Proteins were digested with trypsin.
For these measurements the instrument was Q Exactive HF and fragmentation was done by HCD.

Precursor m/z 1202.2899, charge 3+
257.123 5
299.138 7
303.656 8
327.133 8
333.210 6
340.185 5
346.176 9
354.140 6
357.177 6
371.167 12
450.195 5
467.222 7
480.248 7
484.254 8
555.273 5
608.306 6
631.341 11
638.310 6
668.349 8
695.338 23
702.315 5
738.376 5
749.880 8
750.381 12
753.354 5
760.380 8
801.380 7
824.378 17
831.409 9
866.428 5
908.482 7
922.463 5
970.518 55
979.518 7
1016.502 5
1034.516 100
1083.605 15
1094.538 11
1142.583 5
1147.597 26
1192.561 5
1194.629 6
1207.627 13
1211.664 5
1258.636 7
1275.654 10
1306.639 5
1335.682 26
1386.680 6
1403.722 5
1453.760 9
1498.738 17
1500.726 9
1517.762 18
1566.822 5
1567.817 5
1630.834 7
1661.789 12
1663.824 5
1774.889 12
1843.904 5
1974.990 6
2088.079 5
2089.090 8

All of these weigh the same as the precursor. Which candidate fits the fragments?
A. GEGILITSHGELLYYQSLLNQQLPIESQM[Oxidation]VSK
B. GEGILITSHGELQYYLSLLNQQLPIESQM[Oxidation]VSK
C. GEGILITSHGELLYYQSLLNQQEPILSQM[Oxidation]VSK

Which one? B, GEGILITSHGELQYYLSLLNQQLPIESQM[Oxidation]VSK.

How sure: 99%
Identified fragments: {"internal QQ": 257.123, "internal YY-CO": 299.138, "internal YY": 327.133, "y3": 333.210, "internal PIE": 340.185, "b4": 357.177, "internal NQQ": 371.167, "y4": 480.248, "internal PIESQ": 555.273, "y5": 608.306, "y6-CH4SO": 631.341, "b13(2+)": 668.349, "y6": 695.338, "b14(2+)": 749.880, "y13-H2O(2+)": 750.381, "y7-CH4SO": 760.380, "y7": 824.378, "b15(2+)": 831.409, "b9": 908.482, "b17-H2O(2+)": 922.463, "y9-CH4SO": 970.518, "y9-H2O": 1016.502, "y9": 1034.516, "y10-CH4SO": 1083.605, "b11": 1094.538, "y10": 1147.597, "b12": 1207.627, "y11-CH4SO": 1211.664, "y11-NH3": 1258.636, "y11": 1275.654, "b13": 1335.682, "y12-NH3": 1386.680, "y12": 1403.722, "y13-CH4SO": 1453.760, "b14": 1498.738, "y13-NH3": 1500.726, "y13": 1517.762, "y14": 1630.834, "b15": 1661.789, "b16": 1774.889, "b17-H2O": 1843.904, "b18": 1974.990, "b19": 2088.079, "y18-H2O": 2089.090}